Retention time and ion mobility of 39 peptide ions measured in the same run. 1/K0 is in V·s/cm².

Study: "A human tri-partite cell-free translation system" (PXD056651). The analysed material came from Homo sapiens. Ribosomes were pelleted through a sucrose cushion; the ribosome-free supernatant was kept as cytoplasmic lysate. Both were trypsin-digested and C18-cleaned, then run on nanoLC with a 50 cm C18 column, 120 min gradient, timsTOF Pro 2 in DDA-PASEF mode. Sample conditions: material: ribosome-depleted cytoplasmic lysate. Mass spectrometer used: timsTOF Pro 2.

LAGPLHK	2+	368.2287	15.5	0.729
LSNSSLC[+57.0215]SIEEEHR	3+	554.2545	74.2	0.757
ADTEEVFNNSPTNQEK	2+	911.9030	37.4	1.046
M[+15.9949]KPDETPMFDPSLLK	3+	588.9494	73.1	0.788
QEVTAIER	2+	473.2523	22.4	0.796
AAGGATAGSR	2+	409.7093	4.5	0.724
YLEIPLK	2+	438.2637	67.5	0.808
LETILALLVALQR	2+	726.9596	105.7	1.071
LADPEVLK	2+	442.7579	41.6	0.860
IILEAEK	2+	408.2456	34.1	0.753
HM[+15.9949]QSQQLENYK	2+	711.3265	14.1	0.959
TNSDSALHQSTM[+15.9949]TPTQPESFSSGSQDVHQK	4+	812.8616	35.3	0.983
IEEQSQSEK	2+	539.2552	8.9	0.843
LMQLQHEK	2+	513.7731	18.5	0.849
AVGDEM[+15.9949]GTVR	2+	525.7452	14.0	0.815
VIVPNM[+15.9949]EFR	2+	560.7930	50.8	0.880
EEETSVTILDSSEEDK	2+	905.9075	53.4	1.083
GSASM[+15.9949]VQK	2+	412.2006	7.3	0.731
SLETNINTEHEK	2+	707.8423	20.5	0.968
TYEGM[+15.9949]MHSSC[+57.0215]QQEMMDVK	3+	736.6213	38.3	0.871
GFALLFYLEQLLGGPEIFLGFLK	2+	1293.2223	107.8	1.351
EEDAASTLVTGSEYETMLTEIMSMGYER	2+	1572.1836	105.3	1.435
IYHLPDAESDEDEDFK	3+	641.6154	55.0	0.865
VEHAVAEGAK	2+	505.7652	9.0	0.842
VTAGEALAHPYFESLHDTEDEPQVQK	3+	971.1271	65.1	1.099
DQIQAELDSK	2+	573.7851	37.0	0.897
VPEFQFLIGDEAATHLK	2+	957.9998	90.0	1.208
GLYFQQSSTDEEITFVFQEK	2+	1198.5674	99.2	1.263
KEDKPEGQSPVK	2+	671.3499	9.1	0.925
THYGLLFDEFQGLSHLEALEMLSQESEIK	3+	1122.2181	104.5	1.289
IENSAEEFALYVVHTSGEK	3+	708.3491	83.5	0.976
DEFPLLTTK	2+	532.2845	74.1	0.861
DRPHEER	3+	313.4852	1.6	0.661
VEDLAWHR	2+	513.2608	33.6	0.846
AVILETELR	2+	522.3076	60.0	0.863
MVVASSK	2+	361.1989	12.5	0.709
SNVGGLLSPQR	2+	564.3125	45.3	0.872
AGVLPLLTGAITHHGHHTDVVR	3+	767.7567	63.9	1.017
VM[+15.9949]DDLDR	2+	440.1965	15.4	0.795